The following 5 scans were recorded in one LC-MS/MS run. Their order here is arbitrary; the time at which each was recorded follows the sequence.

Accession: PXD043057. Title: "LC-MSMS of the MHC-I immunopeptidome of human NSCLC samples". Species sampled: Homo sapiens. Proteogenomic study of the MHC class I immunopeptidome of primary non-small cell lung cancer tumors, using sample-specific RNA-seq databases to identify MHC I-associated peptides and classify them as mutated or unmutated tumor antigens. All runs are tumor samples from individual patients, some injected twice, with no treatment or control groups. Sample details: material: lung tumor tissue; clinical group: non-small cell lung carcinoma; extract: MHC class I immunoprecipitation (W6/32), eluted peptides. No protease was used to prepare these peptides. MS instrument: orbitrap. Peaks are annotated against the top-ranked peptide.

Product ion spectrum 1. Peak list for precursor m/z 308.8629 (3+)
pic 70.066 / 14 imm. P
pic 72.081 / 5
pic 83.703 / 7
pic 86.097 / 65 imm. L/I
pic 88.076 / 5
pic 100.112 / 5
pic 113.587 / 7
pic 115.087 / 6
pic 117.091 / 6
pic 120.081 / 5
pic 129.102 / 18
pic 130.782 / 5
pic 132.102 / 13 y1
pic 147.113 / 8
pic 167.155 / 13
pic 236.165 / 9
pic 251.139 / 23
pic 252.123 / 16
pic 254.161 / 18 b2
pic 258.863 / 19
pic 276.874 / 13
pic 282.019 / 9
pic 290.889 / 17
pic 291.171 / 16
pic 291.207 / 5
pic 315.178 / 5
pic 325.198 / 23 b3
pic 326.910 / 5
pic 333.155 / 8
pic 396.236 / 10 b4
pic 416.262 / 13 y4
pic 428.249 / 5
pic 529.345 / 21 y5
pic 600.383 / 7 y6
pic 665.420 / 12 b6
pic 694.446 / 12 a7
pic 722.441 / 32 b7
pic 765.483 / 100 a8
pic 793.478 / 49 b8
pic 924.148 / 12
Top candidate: RPAALRGAL
Chance of being right: 99%
Elution time: 41.8 minutes

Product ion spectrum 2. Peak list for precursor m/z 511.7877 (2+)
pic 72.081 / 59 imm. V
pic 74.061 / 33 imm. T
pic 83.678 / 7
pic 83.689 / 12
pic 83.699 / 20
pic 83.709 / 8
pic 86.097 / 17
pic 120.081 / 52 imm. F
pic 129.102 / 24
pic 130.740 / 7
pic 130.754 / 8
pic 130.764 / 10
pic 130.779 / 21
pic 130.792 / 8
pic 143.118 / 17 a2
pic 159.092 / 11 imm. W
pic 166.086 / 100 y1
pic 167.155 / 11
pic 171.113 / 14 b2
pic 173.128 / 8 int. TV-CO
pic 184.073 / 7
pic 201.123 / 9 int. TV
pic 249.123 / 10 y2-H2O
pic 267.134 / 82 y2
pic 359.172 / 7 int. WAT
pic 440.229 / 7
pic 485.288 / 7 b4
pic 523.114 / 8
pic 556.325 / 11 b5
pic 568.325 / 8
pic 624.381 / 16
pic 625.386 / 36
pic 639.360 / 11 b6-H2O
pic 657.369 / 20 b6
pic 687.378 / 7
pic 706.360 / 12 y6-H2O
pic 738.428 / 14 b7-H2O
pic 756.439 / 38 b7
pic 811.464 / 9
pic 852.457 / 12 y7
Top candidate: VAKWATVTF
Chance of being right: 99%
Elution time: 72.5 minutes

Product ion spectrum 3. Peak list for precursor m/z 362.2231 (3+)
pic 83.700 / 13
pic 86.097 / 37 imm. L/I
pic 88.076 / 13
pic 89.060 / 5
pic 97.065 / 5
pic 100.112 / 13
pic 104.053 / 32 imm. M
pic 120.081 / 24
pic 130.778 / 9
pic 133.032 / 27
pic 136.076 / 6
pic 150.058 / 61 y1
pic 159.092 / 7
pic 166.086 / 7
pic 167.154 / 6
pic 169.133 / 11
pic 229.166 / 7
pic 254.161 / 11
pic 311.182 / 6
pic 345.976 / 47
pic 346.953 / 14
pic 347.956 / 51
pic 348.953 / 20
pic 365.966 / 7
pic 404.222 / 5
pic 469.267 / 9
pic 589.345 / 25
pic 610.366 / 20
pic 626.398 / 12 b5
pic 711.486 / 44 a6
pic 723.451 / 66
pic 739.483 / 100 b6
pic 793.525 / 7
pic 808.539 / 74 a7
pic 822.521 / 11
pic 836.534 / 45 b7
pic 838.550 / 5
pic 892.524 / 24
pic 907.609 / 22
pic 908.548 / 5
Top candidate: KIRDLLPVM
Chance of being right: 99%
Elution time: 73.1 minutes

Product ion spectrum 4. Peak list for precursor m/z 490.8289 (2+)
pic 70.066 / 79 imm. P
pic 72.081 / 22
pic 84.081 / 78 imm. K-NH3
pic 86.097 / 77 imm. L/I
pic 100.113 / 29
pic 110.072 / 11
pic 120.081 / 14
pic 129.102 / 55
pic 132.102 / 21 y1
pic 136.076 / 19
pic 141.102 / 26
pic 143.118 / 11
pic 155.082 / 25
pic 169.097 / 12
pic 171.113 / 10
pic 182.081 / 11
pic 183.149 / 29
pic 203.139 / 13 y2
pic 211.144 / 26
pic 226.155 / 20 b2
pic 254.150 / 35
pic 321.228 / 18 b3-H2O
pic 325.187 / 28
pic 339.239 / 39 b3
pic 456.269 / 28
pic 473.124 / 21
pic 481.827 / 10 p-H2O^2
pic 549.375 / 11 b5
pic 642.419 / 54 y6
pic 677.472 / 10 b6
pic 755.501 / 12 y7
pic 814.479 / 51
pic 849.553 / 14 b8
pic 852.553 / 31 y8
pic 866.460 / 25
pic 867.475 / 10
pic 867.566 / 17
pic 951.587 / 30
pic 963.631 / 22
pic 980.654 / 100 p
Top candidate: KPLPLKTAL
Chance of being right: 99%
Elution time: 53.3 minutes

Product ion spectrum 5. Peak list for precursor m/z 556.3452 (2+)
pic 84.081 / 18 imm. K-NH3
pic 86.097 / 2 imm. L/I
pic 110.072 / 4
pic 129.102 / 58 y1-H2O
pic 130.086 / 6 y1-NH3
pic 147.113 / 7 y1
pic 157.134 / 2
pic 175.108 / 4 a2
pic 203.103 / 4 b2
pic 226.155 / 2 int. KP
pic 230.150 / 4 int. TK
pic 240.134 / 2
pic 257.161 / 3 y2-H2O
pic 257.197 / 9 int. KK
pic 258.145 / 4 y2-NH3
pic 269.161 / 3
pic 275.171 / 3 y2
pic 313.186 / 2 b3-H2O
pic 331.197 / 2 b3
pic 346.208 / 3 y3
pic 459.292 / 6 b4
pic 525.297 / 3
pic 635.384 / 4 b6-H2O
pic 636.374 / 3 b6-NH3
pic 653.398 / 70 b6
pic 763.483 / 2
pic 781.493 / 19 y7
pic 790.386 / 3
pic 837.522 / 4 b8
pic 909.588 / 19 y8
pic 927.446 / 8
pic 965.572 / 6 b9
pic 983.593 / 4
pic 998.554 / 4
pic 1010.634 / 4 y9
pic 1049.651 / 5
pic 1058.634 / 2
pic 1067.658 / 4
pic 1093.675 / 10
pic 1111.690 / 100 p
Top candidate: TTKKPPLAQK
Chance of being right: 99%
Elution time: 16.7 minutes